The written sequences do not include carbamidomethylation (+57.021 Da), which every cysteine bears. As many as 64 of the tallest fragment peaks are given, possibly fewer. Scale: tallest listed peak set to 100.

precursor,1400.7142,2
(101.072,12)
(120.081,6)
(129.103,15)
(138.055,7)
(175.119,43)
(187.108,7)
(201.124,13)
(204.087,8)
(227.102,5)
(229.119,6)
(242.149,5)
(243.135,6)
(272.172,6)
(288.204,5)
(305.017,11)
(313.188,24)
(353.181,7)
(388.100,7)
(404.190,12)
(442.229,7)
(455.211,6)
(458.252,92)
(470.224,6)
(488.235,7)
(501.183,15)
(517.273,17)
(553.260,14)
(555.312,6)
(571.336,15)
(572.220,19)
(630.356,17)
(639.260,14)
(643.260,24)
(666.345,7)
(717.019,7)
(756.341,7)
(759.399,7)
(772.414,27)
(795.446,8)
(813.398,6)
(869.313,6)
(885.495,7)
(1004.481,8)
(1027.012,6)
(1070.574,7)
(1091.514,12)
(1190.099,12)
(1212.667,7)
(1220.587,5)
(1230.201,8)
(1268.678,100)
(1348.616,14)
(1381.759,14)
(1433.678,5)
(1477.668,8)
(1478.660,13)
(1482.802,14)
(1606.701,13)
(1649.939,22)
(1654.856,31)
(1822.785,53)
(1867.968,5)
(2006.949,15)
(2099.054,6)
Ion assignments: 101.072: immonium Q; 175.119: y1; 187.108: b2; 201.124: SI internal; 242.149: QL internal; 458.252: y3; 470.224: b5-18; 488.235: b5; 571.336: y4; 772.414: y6; 885.495: y7; 1070.574: y9; 1268.678: y11; 1381.759: y12; 1482.802: y13; 1654.856: y15; 1867.968: y17; 2099.054: y20
Rank 1: SVVN[Deamidated]SITGSSNVGDTLPTGQLSNIPWR [0.99]
Formula: C120H194N34O43
Precursor mass error: +3.6 ppm
Explained intensity: 44%
Measured neutral mass: 2799.414 Da
Stretches of unproven order: S1-V2, V3-S5, I6-T7, G8-S10, N11-V12, G13-D14, P17-T18, G19-Q20, S22-N23, P25-W26

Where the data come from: Source organism: Homo sapiens. Digestion of the proteins employed trypsin. The method of fragmentation was HCD.